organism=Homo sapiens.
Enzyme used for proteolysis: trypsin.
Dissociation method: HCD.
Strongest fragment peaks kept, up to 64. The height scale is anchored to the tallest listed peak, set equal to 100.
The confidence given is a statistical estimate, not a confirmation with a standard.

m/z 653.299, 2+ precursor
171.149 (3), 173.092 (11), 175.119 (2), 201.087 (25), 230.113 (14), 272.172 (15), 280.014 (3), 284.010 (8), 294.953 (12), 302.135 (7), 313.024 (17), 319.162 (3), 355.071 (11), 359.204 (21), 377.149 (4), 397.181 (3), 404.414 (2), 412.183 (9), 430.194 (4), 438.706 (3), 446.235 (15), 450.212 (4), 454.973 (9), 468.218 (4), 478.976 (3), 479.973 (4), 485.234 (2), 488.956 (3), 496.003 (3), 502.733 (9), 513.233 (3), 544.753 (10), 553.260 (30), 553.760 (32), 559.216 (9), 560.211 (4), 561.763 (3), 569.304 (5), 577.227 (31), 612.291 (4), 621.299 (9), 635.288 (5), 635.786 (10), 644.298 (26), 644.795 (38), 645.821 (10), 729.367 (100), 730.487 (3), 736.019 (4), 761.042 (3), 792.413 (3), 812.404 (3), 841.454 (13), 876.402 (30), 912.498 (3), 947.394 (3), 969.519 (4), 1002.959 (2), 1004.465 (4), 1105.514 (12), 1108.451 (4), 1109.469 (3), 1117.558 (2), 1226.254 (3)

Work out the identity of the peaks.
y1+: 175.12
y2+: 272.17
y3+: 359.20
y4+: 446.24
y6+: 729.37
y7+: 876.40
y7++: 438.71
y8+: 1004.47
y8++: 502.73
y9+: 1105.51
y9++: 553.26
b2+: 201.09
b3+: 302.14
b4+: 430.19
b5+: 577.23
b8+: 947.39
y7-CH4SO+: 812.40
y9-NH3++: 544.75
b4-H2O+: 412.18
b5-CH4SO+: 513.23
b5-H2O+: 559.22
a2+: 173.09
p-CH4SO++: 621.30
p-H2O++: 644.30
internal-TQ: 230.11
internal-TQM[Oxidation]: 377.15
y9++ isotope: 553.76
p-H2O++ isotope: 644.80

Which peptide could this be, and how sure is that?
#1 AETQM[Oxidation]PWSSPR: 99%